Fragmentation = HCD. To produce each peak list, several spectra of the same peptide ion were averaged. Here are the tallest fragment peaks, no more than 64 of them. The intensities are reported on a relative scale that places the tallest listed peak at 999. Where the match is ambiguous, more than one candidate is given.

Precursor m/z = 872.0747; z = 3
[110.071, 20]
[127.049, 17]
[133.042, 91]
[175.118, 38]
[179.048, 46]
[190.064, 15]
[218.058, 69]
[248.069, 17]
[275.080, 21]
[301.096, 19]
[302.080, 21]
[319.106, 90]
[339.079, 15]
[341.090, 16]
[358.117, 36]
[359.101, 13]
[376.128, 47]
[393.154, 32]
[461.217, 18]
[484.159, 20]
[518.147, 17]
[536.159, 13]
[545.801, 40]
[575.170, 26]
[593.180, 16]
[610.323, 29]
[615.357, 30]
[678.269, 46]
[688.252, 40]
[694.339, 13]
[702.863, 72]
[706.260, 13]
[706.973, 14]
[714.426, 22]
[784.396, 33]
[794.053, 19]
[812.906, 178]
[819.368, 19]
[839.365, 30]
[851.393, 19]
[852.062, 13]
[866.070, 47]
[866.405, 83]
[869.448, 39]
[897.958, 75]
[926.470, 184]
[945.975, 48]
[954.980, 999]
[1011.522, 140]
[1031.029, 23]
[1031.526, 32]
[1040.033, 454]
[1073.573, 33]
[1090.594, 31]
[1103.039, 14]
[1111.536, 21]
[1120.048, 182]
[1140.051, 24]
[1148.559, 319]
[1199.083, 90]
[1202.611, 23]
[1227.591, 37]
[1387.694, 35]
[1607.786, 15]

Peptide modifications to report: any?
Yes, as follows: carbamidomethylation on C1 and carbamidomethylation on C5.

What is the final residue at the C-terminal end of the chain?
Arginine, written R.

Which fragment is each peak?
  175.118 y1
  1090.594 y11
  545.801 y11(2+)
  610.323 y12(2+)
  702.863 y14(2+)
  784.396 y15(2+)
  812.906 y16(2+)
  869.448 y17(2+)
  897.958 y18(2+)
  926.470 y19(2+)
  954.980 y20(2+)
  1011.522 y21(2+)
  1040.033 y22(2+)
  1120.048 y23(2+)
  1148.559 y24(2+)
  1199.083 y25(2+)
  1227.591 y26(2+)
  218.058 b2
  319.106 b3
  376.128 b4
  536.159 b5
  593.180 b6
  706.260 b7
  615.357 y5-17
  714.426 y6-17
  1073.573 y11-17
  1202.611 y12-17
  1387.694 y14-17
  1607.786 y16-17
  945.975 y20-18(2+)
  1031.029 y22-18(2+)
  1031.526 y22-17(2+)
  1111.536 y23-17(2+)
  1140.051 y24-17(2+)
  301.096 b3-18
  358.117 b4-18
  518.147 b5-18
  575.170 b6-18
  688.252 b7-18
  133.042 a1
  190.064 a2
  678.269 a7
  866.070 precursor-18(3+)
  866.405 precursor-17(3+)
  275.080 int. GC(cam)G

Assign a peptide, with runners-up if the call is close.
C(cam)GTGC(cam)GIGGGIGYGQEGSSGAVSTRIR (firm, 99%)

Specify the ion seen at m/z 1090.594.
The peak at m/z 1090.594 is the ion y11, which here means the last 11 residues (GSSGAVSTRIR), charge 1+.

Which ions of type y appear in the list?
y1, y11, y12, y14, y15, y16, y17, y18, y19, y20, y21, y22, y23, y24, y25 and y26.